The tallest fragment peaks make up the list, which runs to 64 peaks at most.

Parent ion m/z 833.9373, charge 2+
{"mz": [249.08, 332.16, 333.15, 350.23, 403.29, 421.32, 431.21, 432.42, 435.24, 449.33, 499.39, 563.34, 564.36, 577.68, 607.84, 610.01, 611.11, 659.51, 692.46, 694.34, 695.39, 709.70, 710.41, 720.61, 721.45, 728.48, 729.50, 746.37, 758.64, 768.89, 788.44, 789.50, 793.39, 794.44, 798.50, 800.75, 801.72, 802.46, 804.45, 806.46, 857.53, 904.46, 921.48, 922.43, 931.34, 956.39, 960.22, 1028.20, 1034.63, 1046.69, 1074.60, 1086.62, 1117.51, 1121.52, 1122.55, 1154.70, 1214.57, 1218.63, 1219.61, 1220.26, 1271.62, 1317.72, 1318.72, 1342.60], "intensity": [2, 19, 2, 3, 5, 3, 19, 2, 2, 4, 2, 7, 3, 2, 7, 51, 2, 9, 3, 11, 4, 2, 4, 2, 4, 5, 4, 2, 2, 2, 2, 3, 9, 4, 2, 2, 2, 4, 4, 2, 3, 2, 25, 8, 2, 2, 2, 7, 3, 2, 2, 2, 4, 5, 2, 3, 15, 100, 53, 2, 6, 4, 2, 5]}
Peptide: TFTVPSIQVMQLM(ox)R - confident
PTMs: oxidation on M13 | Chemical formula: C73H123N19O21S2 | Calculated monoisotopic mass: 1665.8582 Da | Observed mass: 1665.860 Da | Residues whose order the peaks leave open: T1-F2, L12-R14
Peak assignments:
  1218.63 y10
  1219.61 y10 iso1
  610.01 y10++
  921.48 y7
  431.21 b4-H2O
  332.16 b3-H2O
  1214.57 b11-H2O
  694.34 y5
  659.51 y11++
  793.39 y6
  922.43 y7 iso1
  563.34 y4
  728.48 b7-H2O
  1121.52 y9
  449.33 b4
  695.39 y5 iso1
  794.44 y6 iso1
  350.23 b3
  1034.63 y8
  857.53 b8-NH3
  421.32 a4
  746.37 b7
  1086.62 b10-H2O
  904.46 y7-NH3
  435.24 y3
  1122.55 y9 iso1
  249.08 b2

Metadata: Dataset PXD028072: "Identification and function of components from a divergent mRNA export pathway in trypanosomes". The sample was prepared from Trypanosoma cruzi Dm28c. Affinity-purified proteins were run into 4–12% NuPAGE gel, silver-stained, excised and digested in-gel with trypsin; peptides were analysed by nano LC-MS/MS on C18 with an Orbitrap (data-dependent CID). Experimental condition: strain: Dm28c; treatment: pull-down bait TcSub2. Digested with trypsin. Spectrometer: LTQ Orbitrap XL ETD. Fragment m/z values are accurate only to about 0.5.